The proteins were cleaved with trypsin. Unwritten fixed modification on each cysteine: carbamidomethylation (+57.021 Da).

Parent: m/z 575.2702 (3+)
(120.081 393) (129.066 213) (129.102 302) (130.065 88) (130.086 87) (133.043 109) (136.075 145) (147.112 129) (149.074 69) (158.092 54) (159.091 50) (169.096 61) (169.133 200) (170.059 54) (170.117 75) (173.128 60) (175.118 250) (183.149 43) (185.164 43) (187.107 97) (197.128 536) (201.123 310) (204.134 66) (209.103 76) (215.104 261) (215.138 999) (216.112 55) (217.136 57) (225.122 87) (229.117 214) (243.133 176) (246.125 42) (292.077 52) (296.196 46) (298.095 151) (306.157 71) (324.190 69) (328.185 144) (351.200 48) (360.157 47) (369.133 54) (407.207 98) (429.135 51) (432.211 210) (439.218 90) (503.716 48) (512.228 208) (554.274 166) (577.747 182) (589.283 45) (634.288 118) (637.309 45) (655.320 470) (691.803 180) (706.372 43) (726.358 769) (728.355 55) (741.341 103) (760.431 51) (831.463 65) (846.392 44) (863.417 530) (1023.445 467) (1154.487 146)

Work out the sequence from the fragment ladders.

Precursor (3+) at m/z 575.2702: neutral mass 1722.789 Da.

Start at 19.018 (water plus a proton) and follow the y series from the C-terminus:
y1 175.118: +156.100 = R
y2 306.157: +131.039 = M
y3 407.207: +101.050 = T
y4 554.274: +147.067 = F
y5 655.320: +101.046 = T
y6 726.358: +71.038 = A
y7 863.417: +137.059 = H
y8 1023.445: +160.028 = C(+57.02)
y9 1154.487: +131.042 = M
Last y ion to whole peptide (MH+): 569.31 = residues not identified by this step

What the steps support is [569.31]MCHATFTMR; they leave the rest open.

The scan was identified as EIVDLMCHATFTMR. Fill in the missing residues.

The gap of 569.31 is EIVDL, calculated 569.306.
The peptide's calculated mass is 1722.789 Da.

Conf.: almost certain, 99%
Ion assignments: imm. F at 120.081, imm. C(cam) at 133.043, y1-NH3 at 158.092, y1 at 175.118, internal VD-CO at 187.107, internal DL-CO at 201.123, internal HA at 209.103, internal VD at 215.104, a2 at 215.138, b2-H2O at 225.122, internal DL at 229.117, b2 at 243.133, internal MC at 292.077, internal CH at 298.095, y2 at 306.157, b3-H2O at 324.190, internal IVD at 328.185, internal DLM at 360.157, internal CHA at 369.133, y3 at 407.207, internal MCH at 429.135, y7 2+ at 432.211, b4-H2O at 439.218, y8-NH3 2+ at 503.716, y8 2+ at 512.228, y4 at 554.274, y9 2+ at 577.747, y10 2+ at 634.288, y5-H2O at 637.309, y5 at 655.320, y11 2+ at 691.803, y6 at 726.358, y12 2+ at 741.341, y7-NH3 at 846.392, y7 at 863.417, y8 at 1023.445, y9 at 1154.487